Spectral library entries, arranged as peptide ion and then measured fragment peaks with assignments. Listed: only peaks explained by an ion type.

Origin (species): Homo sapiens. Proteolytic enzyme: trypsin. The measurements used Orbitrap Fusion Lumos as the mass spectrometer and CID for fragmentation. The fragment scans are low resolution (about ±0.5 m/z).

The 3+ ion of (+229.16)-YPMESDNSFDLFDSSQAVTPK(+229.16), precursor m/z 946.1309
376.28 <8> <y1+>
393.26 <6> <b1+>
473.33 <56> <y2+>
474.34 <13> <y2+ 13C>
574.39 <27> <y3+>
575.39 <9> <y3+ 13C>
673.39 <11> <y4+>
674.42 <6> <y4+ 13C>
744.44 <5> <y5+>
750.39 <3> <b4+>
765.10 <3> <b11++>
833.47 <11> <y13-H2O++>
1082.38 <13> <b17++>
1132.30 <45> <b18++>
1173.85 <10> <y19++ or b19-H2O++>
1182.91 <100> <b19++>
1300.48 <3> <b9+>
1301.47 <3> <b9+ 13C>
1415.48 <3> <b10+>
1528.60 <6> <b11+>
1675.63 <5> <b12+>
ID confidence: 99%

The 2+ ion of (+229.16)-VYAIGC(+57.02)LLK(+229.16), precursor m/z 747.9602
329.26 <52> <b1+>
376.34 <95> <y1+>
489.39 <46> <y2+>
492.30 <46> <b2+>
563.38 <81> <b3+>
676.43 <77> <b4+>
733.44 <35> <b5+>
819.54 <100> <y5+>
932.60 <40> <y6+>
1166.73 <41> <y8+>
ID confidence: 99%

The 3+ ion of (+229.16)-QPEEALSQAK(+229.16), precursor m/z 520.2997
331.71 <9> <y4++>
376.26 <67> <y1+>
377.25 <4> <y1+ 13C>
392.78 <13> <b5++>
447.31 <38> <y2+>
448.33 <5> <y2+ 13C>
449.31 <39> <b6++>
483.87 <12> <b7-H2O++>
492.81 <35> <b7++>
514.30 <28> <prec-H2O+++>
547.76 <8> <b8-H2O++>
556.76 <11> <b8++>
575.38 <14> <y3+>
592.38 <100> <b9++>
662.34 <11> <y4+>
784.35 <15> <b5+>
897.47 <12> <b6+>
ID confidence: 99%

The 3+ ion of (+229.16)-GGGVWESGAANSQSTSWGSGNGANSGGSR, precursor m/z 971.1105
500.25 <21> <b4+>
577.25 <27> <y6+>
686.40 <20> <b5+>
705.29 <33> <y8+>
706.39 <17> <y8+ 13C>
741.63 <23> <y16++>
759.62 <31> <b14++>
815.37 <34> <b6+>
816.39 <18> <b6+ 13C>
876.36 <35> <y10+>
902.40 <20> <b7+>
959.60 <85> <b8+>
1003.43 <20> <y12-NH3+>
1020.41 <100> <y12+>
1021.42 <56> <y12+ 13C>
1030.51 <27> <b9+>
1031.60 <21> <b9+ 13C>
1101.52 <32> <b10+>
1102.51 <24> <b10+ 13C>
1132.92 <19> <b22++>
1168.38 <20> <b23++>
1206.58 <32> <y13+ or y25++>
1215.58 <24> <b11+>
1268.95 <27> <b25++>
1293.54 <20> <y14+>
1294.53 <18> <y14+ 13C>
1430.69 <20> <b13+>
ID confidence: 99%

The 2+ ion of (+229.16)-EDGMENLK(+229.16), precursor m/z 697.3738
359.20 <17> <b1+>
376.22 <37> <y1+>
474.23 <91> <b2+>
489.33 <15> <y2+>
603.42 <31> <y3+>
662.26 <23> <b4+>
688.53 <83> <prec-H2O++>
732.45 <14> <y4+>
791.33 <29> <b5+>
905.39 <21> <b6+>
920.50 <100> <y6+>
1018.45 <29> <b7+>
1035.49 <31> <y7+>
ID confidence: 99%